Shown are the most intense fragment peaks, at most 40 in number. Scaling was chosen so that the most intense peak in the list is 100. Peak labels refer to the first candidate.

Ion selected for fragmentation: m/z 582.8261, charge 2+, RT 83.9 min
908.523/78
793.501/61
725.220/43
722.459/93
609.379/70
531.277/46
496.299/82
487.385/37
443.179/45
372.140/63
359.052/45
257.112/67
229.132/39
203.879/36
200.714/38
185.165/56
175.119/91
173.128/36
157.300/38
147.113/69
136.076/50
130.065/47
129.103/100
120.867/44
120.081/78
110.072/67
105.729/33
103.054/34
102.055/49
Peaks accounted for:
y1 +R: 175.119
y4 +HLA: 496.299
y5 +L: 609.379
y6 +L: 722.459
y7 +A: 793.501
y8 +D: 908.523
b2 +(fo)-EV: 257.112
b3 +D: 372.140
b4 +A: 443.179
y2-NH3: 229.132
immonium E: 102.055
immonium H: 110.072
First choice: (fo)-EVDALLHLAR [90%]
Modified residues: formylation on the N-terminus; Precursor mass error: +6.7 ppm; Cleavages seen: 6 of 9; Source protein: Kinesin-like protein KIFC1 (KIFC1, Q9BW19); Position in protein: 512-521; Neutral mass: 1163.638 Da; Order not shown by the fragments: E1-V2, H7-A9

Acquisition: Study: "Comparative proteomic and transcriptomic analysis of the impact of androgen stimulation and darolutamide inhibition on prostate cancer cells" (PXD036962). The sample material stems from Homo sapiens. Sample details: strain: VCaP; material: prostate cancer cell line. The proteins underwent trypsin digestion. Acquisition: HCD on Q Exactive Plus.